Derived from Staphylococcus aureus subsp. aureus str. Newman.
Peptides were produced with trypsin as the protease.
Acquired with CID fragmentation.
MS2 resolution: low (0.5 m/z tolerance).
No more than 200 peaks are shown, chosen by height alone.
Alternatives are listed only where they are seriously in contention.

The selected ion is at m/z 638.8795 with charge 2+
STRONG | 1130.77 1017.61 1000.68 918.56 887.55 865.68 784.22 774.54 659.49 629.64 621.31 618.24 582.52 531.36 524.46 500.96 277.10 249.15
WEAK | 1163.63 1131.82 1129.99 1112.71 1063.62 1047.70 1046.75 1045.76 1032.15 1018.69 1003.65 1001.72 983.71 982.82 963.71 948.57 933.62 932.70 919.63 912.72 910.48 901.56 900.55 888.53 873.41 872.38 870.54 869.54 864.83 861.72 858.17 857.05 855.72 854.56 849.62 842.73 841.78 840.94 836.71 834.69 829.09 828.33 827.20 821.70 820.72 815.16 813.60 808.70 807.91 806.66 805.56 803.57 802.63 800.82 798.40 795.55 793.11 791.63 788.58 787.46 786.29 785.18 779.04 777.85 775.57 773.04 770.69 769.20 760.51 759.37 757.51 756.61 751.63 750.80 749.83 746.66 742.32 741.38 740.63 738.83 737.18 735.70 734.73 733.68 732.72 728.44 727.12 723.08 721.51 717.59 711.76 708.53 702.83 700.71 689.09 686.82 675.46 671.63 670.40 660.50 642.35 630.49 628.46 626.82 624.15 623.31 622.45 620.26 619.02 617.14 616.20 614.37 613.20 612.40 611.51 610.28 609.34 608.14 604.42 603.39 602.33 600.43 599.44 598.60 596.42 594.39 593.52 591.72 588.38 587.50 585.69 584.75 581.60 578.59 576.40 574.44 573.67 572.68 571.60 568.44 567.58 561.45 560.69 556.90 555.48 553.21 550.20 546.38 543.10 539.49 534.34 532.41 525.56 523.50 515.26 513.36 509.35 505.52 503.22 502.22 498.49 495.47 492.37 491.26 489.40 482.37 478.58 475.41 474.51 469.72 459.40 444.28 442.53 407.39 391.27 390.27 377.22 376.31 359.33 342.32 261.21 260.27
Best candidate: LYLLDKGDVLK, 0.99
Formula: C60H101N13O17 | Calculated mass: 1275.7438 Da | Share of listed intensity explained: 44% | Backbone bonds with an ion: 10 of 10 | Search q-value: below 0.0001 | Source protein: Allophanate hydrolase subunit 2 (NWMN_0686, A0A0H3KF20) | Position in protein: 92-102 | Species: Staphylococcus aureus | Observed mass: 1275.744 Da | Residues the ladder does not order: none
Interpreted peaks:
m/z 249.15: a2
m/z 260.27: y2
m/z 277.10: b2
m/z 359.33: y3
m/z 390.27: b3
m/z 391.27: b3 13C
m/z 500.96: y9++
m/z 531.36: y5
m/z 532.41: y5 13C
m/z 582.52: y10++
m/z 600.43: b5-H2O
m/z 629.64: precursor-H2O++
m/z 659.49: y6
m/z 660.50: y6 13C
m/z 728.44: b6-H2O
m/z 757.51: y7-NH3
m/z 774.54: y7
m/z 775.57: y7 13C
m/z 803.57: b7
m/z 870.54: y8-NH3
m/z 887.55: y8
m/z 888.53: y8 13C
m/z 900.55: b8-H2O
m/z 918.56: b8
m/z 919.63: b8 13C
m/z 1000.68: y9
m/z 1001.72: y9 13C
m/z 1017.61: b9
m/z 1018.69: b9 13C
m/z 1112.71: b10-H2O
m/z 1130.77: b10
m/z 1131.82: b10 13C